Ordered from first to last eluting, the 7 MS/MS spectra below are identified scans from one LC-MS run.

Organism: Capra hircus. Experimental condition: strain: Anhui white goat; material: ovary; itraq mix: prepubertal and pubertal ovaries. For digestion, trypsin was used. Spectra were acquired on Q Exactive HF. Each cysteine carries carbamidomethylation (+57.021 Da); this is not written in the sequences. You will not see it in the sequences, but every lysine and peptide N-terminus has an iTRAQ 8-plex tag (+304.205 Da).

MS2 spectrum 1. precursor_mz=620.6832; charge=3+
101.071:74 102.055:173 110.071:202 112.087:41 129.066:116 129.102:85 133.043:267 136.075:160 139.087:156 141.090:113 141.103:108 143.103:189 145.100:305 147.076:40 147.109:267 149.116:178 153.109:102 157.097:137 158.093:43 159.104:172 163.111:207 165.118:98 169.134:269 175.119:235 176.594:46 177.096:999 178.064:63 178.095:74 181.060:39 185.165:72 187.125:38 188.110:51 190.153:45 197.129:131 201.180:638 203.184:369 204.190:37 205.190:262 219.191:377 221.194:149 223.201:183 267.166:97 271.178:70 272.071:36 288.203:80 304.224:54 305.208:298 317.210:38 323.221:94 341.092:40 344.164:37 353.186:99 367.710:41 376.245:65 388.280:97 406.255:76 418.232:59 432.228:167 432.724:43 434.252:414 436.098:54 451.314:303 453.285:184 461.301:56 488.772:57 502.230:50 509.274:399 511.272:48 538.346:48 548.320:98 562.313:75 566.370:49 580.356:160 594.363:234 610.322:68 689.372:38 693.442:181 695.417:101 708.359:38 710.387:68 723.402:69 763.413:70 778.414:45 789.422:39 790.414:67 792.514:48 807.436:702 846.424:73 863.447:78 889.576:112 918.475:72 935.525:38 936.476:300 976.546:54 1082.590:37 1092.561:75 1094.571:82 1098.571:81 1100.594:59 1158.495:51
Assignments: y1 +K (451.314) | y2 +S (538.346) | b1 +A (376.245) | b4^2 +SRD (367.710) | b5 +E (863.447) | b5^2 (432.228) | b6 +I (976.546) | b6^2 (488.772) | b7^2 +F (562.313) | y5-17^2 (434.252) | b5-17 (846.424) | imm. Q (101.071) | imm. E (102.055) | imm. R-17 (112.087)
What it could be: {"ASRDEIFAQSK": 0.90}
Elemental formula: C67[13C]14H134N22[15N]2O25
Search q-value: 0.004
Precursor neutral mass: 1859.028 Da

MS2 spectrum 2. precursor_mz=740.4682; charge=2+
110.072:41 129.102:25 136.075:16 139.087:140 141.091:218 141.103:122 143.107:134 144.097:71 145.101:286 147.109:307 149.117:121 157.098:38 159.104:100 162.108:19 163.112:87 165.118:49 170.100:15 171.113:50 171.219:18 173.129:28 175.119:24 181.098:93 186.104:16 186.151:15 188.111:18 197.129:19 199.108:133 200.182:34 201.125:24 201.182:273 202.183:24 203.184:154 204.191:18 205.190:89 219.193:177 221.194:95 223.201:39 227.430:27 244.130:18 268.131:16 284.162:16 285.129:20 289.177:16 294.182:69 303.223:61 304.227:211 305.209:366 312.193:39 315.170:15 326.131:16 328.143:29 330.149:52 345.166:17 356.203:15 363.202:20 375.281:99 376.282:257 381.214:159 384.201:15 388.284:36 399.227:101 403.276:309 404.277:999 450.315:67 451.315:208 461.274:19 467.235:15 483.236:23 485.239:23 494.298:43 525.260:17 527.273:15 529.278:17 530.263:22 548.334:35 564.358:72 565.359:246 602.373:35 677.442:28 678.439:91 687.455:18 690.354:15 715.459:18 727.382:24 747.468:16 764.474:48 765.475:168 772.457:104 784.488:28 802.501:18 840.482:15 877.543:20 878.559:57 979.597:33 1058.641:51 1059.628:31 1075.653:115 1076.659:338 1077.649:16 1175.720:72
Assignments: y1 +K (451.315) | y2 +N (565.359) | y3 +I (678.439) | y4 +S (765.475) | y5 +I (878.559) | y6 +T (979.597) | y7 +P (1076.659) | b1 +V (404.277) | b3 +PT (602.373) | b4 +I (715.459) | b5 +S (802.501) | y2-17 (548.334) | y4-18 (747.468) | y7-18 (1058.641) | y7-17 (1059.628) | b5-18 (784.488) | a1 (376.282) | intact tag (305.209)
What it could be: {"VPTISINK": 0.99}
Elemental formula: C53[13C]14H118N16[15N]2O18
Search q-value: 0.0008
Precursor neutral mass: 1478.922 Da

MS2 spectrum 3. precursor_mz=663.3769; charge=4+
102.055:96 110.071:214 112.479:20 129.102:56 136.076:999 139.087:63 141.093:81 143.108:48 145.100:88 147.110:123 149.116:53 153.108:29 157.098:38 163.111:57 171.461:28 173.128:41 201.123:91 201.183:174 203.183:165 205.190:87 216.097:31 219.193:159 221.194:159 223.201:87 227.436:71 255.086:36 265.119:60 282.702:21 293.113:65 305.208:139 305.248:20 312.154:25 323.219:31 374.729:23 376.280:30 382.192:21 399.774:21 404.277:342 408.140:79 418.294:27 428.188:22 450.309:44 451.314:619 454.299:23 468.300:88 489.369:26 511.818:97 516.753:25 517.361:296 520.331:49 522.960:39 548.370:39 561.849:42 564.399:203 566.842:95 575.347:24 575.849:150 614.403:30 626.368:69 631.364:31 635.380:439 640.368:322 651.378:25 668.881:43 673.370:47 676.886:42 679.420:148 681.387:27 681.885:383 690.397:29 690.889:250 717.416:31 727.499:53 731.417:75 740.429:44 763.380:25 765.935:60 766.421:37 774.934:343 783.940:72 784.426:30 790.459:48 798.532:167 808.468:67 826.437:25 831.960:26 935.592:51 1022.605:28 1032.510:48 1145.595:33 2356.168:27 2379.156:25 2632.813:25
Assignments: y1 +K (451.314) | y2 +L (564.399) | y2^2 (282.702) | y3 +D (679.420) | y4 +E (808.468) | b1 +V (404.277) | b2 +L (517.361) | b4 +PL (727.499) | b5 +A (798.532) | b6 +H (935.592) | b6^2 (468.300) | b7^2 +S (511.818) | b8^2 +Q (575.849) | b9^2 +E (640.368) | b10^2 +T (690.889) | b11^2 +V (740.429) | b12^2 +S (783.940) | y4-18 (790.459) | b8-18^2 (566.842) | b9-18^2 (631.364) | b10-18^2 (681.885) | b11-18^2 (731.417) | b12-18^2 (774.934) | b13-17^2 (831.960) | a1 (376.280) | a2 (489.369) | internal-TV-28 (173.128) | internal-TV (201.123) | internal-SQ (216.097) | internal-YE-28 (265.119) | internal-YE (293.113) | internal-YED (408.140) | imm. E (102.055) | imm. H (110.071) | imm. Y (136.076) | intact tag (305.208)
What it could be: {"VLPLAHSQETVSLYEDLK": 0.99}
Elemental formula: C106[13C]14H196N28[15N]2O36
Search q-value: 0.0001
Precursor neutral mass: 2649.478 Da

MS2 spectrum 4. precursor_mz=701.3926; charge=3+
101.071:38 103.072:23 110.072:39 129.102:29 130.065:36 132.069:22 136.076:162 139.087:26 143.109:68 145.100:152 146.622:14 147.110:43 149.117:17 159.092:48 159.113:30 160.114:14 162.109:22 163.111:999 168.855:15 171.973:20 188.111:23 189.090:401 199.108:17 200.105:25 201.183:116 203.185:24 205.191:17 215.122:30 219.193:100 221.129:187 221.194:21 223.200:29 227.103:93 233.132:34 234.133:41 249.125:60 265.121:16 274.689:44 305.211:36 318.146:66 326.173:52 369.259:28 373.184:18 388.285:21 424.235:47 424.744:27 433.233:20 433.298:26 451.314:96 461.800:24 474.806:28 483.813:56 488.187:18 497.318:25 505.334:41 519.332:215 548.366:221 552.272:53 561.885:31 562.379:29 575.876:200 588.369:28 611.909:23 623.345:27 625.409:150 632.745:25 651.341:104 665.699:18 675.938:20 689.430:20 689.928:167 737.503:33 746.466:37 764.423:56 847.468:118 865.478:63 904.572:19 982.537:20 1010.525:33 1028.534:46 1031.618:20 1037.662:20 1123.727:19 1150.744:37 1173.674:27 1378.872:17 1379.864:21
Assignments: y1 +K (451.314) | y2 +P (548.366) | y2^2 (274.689) | b2 +SC (552.272) | b3 +V (651.341) | b4 +I (764.423) | b5 +T (865.478) | b6 +Y (1028.534) | b5-18 (847.468) | b6-18 (1010.525) | a3 (623.345) | imm. Q (101.071) | imm. Y (136.076) | intact tag (305.211)
What it could be: {"SCVITYLAQVDPK": 0.99}
Elemental formula: C80[13C]14H156N22[15N]2O27S
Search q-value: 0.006
Precursor neutral mass: 2101.156 Da

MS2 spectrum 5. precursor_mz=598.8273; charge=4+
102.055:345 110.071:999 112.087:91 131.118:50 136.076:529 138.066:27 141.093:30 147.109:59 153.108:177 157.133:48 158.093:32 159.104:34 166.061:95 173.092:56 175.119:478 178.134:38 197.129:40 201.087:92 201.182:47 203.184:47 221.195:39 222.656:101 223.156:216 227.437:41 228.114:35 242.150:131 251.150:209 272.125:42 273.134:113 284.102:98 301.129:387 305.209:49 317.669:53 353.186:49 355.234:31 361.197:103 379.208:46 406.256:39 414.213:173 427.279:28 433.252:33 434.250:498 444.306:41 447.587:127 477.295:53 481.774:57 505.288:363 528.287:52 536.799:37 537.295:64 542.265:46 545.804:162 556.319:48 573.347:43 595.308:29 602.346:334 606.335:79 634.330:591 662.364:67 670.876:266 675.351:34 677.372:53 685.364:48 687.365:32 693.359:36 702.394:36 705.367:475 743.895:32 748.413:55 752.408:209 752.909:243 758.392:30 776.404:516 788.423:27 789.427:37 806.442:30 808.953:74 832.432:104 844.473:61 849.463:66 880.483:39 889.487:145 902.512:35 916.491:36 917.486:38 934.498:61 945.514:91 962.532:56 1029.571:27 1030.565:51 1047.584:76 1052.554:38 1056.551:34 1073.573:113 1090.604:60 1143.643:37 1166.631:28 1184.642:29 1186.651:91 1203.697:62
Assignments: y1 +R (175.119) | y3 +LR (444.306) | y3^2 (222.656) | y4 +E (573.347) | y5 +E (702.394) | y6 +F (849.463) | y7 +L (962.532) | y7^2 (481.774) | y8 +Q (1090.604) | y8^2 (545.804) | y9 +L (1203.697) | y9^2 (602.346) | y10^2 +H (670.876) | y10^3 (447.587) | y11^2 +Y (752.408) | y12^2 +I (808.953) | y13^2 +A (844.473) | b1 +E (434.250) | b2 +A (505.288) | b3 +E (634.330) | b4 +A (705.367) | b5 +A (776.404) | b6 +I (889.487) | b7 +Y (1052.554) | b8^2 +H (595.308) | y1-17 (158.093) | y3-17 (427.279) | y4-17 (556.319) | y5-17 (685.364) | y6-17 (832.432) | y7-17 (945.514) | y8-17 (1073.573) | y8-18^2 (536.799) | y8-17^2 (537.295) | y9-17 (1186.651) | y10-17^2 (662.364) | y11-17^2 (743.895) | b4-18 (687.365) | b5-18 (758.392) | a1 (406.256) | a2 (477.295) | a3 (606.335) | a4 (677.372) | a5 (748.413) | internal-AE-28 (173.092) | internal-AE (201.087) | internal-HL-28 (223.156) | internal-LQ (242.150) | internal-HL (251.150) | internal-AEA (272.125) | internal-YH-28 (273.134) | internal-YH (301.129) | internal-LQL (355.234) | internal-HLQ (379.208) | internal-IYH (414.213) | imm. E (102.055) | imm. H (110.071) | imm. R-17 (112.087) | imm. Y (136.076) | y11^2 M+1 (752.909)
What it could be: {"EAEAAIYHLQLFEELRR": 0.99}
Elemental formula: C101[13C]7H170N29[15N]O31
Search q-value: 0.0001
Precursor neutral mass: 2391.280 Da

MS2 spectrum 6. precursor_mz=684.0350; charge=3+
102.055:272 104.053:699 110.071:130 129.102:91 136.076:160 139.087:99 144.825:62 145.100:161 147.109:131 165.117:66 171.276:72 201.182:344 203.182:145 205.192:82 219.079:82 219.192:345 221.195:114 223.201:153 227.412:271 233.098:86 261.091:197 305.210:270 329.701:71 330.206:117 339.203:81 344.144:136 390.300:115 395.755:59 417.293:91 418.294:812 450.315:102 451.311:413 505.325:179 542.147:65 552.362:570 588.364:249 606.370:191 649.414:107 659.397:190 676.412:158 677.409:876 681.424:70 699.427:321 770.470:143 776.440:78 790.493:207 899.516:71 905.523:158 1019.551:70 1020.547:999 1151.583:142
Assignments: y1 +K (451.311) | y2 +T (552.362) | y3 +F (699.427) | y4 +A (770.470) | y5 +E (899.516) | b1 +I (418.294) | b2 +S (505.325) | b3 +T (606.370) | b4 +A (677.409) | b5 +I (790.493) | b6 +D (905.523) | b7 +D (1020.547) | b8 +M (1151.583) | y3-18 (681.424) | b3-18 (588.364) | b4-18 (659.397) | a1 (390.300) | a4 (649.414) | internal-ME (261.091) | internal-IDD (344.144) | imm. E (102.055) | imm. M (104.053) | intact tag (305.210)
What it could be: {"ISTAIDDMEAFTK": 0.99}
Elemental formula: C76[13C]14H148N20[15N]2O29S
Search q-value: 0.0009
Precursor neutral mass: 2049.083 Da

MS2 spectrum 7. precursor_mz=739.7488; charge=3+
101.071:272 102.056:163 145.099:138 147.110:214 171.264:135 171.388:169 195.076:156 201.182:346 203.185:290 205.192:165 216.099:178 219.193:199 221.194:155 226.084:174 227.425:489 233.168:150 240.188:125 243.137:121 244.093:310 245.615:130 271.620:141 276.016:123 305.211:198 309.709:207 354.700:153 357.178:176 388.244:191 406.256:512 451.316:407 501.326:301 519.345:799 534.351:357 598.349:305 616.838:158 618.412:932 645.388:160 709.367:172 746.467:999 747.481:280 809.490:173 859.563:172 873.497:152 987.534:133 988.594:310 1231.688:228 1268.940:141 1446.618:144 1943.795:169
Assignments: y1 +K (451.316) | y2 +M(ox) (598.349) | y4 +FQ (873.497) | b1 +T (406.256) | b2 +I (519.345) | b3 +V (618.412) | b4 +Q (746.467) | b5 +L (859.563) | b6 +E (988.594) | b8 +NE (1231.688) | y2-64 (534.351) | b2-18 (501.326) | internal-EN-28 (216.099) | internal-EN-18 (226.084) | internal-EN (244.093) | internal-LEN (357.178) | imm. Q (101.071) | imm. E (102.056) | intact tag (305.211)
What it could be: {"TIVQLENELFQM(ox)K": 0.99}
Elemental formula: C85[13C]14H165N23[15N]2O29S
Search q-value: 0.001
Precursor neutral mass: 2216.225 Da